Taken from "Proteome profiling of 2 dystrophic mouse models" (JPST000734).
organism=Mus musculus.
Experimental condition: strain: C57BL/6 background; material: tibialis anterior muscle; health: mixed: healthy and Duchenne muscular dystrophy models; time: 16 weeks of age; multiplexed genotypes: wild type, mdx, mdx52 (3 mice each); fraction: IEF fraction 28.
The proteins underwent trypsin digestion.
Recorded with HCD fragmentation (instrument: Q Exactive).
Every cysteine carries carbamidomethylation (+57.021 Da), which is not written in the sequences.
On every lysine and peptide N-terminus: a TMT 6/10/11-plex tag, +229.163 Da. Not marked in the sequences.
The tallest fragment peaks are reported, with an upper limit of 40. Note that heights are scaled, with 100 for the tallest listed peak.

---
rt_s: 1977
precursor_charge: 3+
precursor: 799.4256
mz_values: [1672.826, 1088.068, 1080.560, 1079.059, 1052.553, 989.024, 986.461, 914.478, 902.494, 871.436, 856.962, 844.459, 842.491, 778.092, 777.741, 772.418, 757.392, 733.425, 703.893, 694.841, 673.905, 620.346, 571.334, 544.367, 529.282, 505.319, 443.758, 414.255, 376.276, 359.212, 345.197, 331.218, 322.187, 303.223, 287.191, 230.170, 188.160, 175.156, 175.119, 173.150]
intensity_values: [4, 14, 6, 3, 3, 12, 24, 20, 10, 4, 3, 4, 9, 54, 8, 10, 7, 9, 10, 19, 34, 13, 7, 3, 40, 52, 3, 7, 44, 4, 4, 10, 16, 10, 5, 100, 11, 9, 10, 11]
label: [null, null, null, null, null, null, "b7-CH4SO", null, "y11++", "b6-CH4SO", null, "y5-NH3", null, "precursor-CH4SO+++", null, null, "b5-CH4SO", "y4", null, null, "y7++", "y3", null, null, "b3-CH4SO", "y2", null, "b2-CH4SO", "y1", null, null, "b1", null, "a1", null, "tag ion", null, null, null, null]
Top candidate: TM(+15.99)DVENDKQQLDEK, near certain
Mods: oxidation on M2
Chemical formula: C92[13C]12H173N22[15N]3O36S
Error: +1.7 ppm
Explained intensity: 67%
Bonds covered: 7 of 13
Protein match: Myosin-1 (Myh1, Q5SX40)
Location: 1073-1086
Species: Mus musculus
Precursor neutral mass: 2395.255 Da
Residues whose order the peaks leave open: M2-D3, V4-D7, K8-Q10